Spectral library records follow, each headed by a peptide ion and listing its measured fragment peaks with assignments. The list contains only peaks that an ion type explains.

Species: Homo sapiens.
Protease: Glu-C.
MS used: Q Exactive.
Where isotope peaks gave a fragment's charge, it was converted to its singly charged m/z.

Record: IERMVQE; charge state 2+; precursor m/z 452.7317
72.081	19	V immonium
84.045	27	E-H2O immonium
86.097	100	L/I immonium
101.071	27	Q immonium
102.055	16	E immonium
104.053	4	M immonium
130.050	26	y1-H2O
148.060	34	y1
215.139	13	a2
243.134	6	b2
258.108	16	y2-H2O
259.092	16	y2-NH3
276.119	4	y2
315.175	2	b5²⁺
382.207	1	b3-NH3
399.234	10	b3
502.280	3	a4
515.275	2	internal RMVQ
516.256	2	internal ERMV
530.274	19	b4
601.347	47	a5
629.343	32	b5
644.318	6	y5-H2O
645.297	9	y5-NH3
662.328	8	y5
729.410	4	a6
757.401	9	b6
774.345	13	y6-NH3
791.370	8	y6
Probability correct: 99%

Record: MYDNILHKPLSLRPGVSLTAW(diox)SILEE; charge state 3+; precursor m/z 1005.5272
215.139	7	internal LT
243.134	14	internal LE
259.092	23	y2-H2O
266.162	2	internal HK
267.116	2	a2
277.102	5	y2
390.187	4	y3
524.181	2	b4
620.240	1	b5-NH3
637.261	1	b5
887.407	5	b7
961.517	1	b17²⁺
1015.503	13	b8
1581.854	6	b13
1834.995	3	b16
2007.112	4	a18
2035.112	17	b18
2118.146	13	b19-H2O
2136.161	25	b19
2189.185	6	b20-H2O
2207.195	24	b20
2397.269	2	a21
2425.268	40	b21
2484.292	7	a22
2494.288	100	b22-H2O
2512.299	54	b22
2597.382	32	a23
2607.376	25	b23-H2O
2625.384	68	b23
2738.467	40	b24
2867.498	4	b25
Probability correct: 85%

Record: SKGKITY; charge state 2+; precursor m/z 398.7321
60.045	20	a1
74.061	43	T immonium
84.081	100	K-NH3 immonium
86.097	22	L/I immonium
101.108	5	K immonium
136.076	96	Y immonium
182.081	88	y1
198.124	11	b2-H2O
199.108	9	b2-NH3
216.134	36	b2
248.665	7	b5-H2O²⁺
283.129	41	y2
299.207	44	internal GKI
396.212	8	y3
496.323	13	b5-H2O
514.334	13	b5
563.317	8	y5-H2O
581.329	93	y5
587.387	23	a6
597.371	11	b6-H2O
615.382	25	b6
692.397	35	y6-NH3
709.423	43	y6
Probability correct: 99%

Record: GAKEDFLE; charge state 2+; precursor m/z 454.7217
84.045	16	E-H2O immonium
84.081	33	K-NH3 immonium
86.097	100	L/I immonium
101.071	5	a2
101.108	1	K immonium
102.055	19	E immonium
120.081	15	F immonium
129.066	3	b2
130.050	25	y1-H2O
148.060	73	y1
200.139	2	internal AK
235.107	1	internal DF-CO
239.150	1	b3-H2O
243.133	1	y2-H2O
245.077	2	internal ED
257.161	2	b3
258.145	1	internal KE
261.144	6	y2
263.102	2	internal DF
368.193	2	b4-H2O
373.171	2	internal KED
374.134	1	internal EDF-H2O
386.200	2	b4
392.144	4	internal EDF
483.220	2	b5-H2O
501.229	7	b5
520.239	5	internal KEDF
620.303	16	a6
630.287	3	b6-H2O
648.298	15	b6
733.387	4	a7
761.384	1	b7
Probability correct: 99%